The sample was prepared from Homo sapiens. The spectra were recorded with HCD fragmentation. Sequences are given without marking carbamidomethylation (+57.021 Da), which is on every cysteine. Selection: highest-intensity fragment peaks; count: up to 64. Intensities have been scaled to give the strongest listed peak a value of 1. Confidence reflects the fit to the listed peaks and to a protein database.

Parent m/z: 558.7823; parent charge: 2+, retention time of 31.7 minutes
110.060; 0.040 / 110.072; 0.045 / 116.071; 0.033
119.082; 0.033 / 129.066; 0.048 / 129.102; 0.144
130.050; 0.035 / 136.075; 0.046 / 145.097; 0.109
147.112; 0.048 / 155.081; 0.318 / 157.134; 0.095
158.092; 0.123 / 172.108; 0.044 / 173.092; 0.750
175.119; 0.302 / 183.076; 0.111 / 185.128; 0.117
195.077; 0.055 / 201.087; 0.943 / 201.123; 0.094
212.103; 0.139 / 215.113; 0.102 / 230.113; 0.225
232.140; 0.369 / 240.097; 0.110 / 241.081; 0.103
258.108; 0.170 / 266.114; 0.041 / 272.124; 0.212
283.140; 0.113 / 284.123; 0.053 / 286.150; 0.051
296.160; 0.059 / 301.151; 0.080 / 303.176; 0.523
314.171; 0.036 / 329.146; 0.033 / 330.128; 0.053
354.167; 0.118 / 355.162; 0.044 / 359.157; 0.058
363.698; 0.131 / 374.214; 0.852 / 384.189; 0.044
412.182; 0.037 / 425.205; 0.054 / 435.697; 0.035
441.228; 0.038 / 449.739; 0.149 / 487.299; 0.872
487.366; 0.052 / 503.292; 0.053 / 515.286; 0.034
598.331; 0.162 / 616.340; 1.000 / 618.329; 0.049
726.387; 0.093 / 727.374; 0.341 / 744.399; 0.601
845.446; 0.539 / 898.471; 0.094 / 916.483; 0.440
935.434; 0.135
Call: AEATQELAAGR (prob. 99%)
Mods: none; Elemental formula: C45H77N15O18; Theoretical neutral mass: 1115.5571 Da; Precursor error: -6.3 ppm; Share of listed intensity explained: 84%; Bond coverage: 9 of 10; From protein: Ectonucleoside triphosphate diphosphohydrolase 7 (ENTPD7, Q9NQZ7); Species: Homo sapiens; Order taken from the database: A1-E2
Peak annotations:
175.119: y1
232.140: y2
303.176: y3
374.214: y4
487.299: y5
616.340: y6
744.399: y7
845.446: y8
916.483: y9
201.087: b2
272.124: b3
158.092: y1-NH3
215.113: y2-NH3
286.150: y3-NH3
598.331: y6-H2O
726.387: y7-H2O
727.374: y7-NH3
363.698: y7-H2O++
898.471: y9-H2O
449.739: y9-H2O++
183.076: b2-H2O
355.162: b4-H2O
173.092: a2
129.066: int. AG
157.134: int. LA-CO
185.128: int. LA
212.103: int. TQ-H2O
230.113: int. TQ
240.097: int. QE-H2O
258.108: int. QE
283.140: int. ATQ-H2O
296.160: int. ELA-H2O
301.151: int. ATQ
314.171: int. ELA
359.157: int. TQE